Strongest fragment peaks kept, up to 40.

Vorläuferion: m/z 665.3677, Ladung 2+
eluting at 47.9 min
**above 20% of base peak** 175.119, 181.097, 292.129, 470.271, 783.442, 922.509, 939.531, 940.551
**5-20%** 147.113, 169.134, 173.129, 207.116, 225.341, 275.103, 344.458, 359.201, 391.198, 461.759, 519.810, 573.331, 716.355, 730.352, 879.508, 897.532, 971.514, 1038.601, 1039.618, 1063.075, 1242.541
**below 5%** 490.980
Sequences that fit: {"YQVPVEVRPSR": "secure, 99%"}
Matched intensity: 69%
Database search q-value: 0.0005
Protein match: Small ribosomal subunit protein uS7 (rpsG, Q1LI28)
Location: 85-95
Taxon: Cupriavidus metallidurans
Stretches of unproven order: Y1-Q2, P4-E6, V7-R8, P9-S10
Annotated peaks: y1 = 175.119 | b2-NH3 = 275.103 | b2 = 292.129 | y3 = 359.201 | b3 = 391.198 | y8-NH3^2+ = 461.759 | y8^2+ = 470.271 | y9^2+ = 519.810 | b6 = 716.355 | y8-NH3 = 922.509 | y8 = 939.531 | b8 = 971.514 | y9 = 1038.601

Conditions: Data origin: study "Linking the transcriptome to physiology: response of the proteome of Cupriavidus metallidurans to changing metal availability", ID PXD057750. The sample was sourced from Cupriavidus metallidurans CH34. Digestion of the proteins employed trypsin. Spectra were recorded on Orbitrap Exploris 480 using HCD fragmentation.